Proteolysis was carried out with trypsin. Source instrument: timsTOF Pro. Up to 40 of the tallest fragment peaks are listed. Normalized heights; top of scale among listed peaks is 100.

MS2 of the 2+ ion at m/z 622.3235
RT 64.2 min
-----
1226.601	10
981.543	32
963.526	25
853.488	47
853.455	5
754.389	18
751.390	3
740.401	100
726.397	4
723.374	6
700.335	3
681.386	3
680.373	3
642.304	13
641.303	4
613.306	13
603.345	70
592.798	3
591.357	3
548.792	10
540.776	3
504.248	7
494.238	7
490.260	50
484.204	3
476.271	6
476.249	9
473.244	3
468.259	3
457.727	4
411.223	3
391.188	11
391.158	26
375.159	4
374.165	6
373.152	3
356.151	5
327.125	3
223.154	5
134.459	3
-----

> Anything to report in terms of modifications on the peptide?
No reportable modification.

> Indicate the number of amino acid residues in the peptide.
The peptide has 10 residues.

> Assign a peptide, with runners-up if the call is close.
FDQLHIVSER
How sure: very high
Lower-ranked matches: n/a

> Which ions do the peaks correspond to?
y6 at 740.40, y5 at 603.35, y4 at 490.26, y7 at 853.49, y8 at 981.54, b3 at 391.16, y8-H2O at 963.53, b6 at 754.39, a5 at 613.31, y3 at 391.19, y9²⁺ at 548.79, a4 at 476.25, internal-DQLH at 494.24, b4 at 504.25, y6-NH3 at 723.37, y3-NH3 at 374.17, b7 at 853.46, b5 at 641.30, b3-H2O at 373.15

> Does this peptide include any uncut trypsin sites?
There are none.

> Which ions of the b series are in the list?
b3, b4, b5, b6 and b7.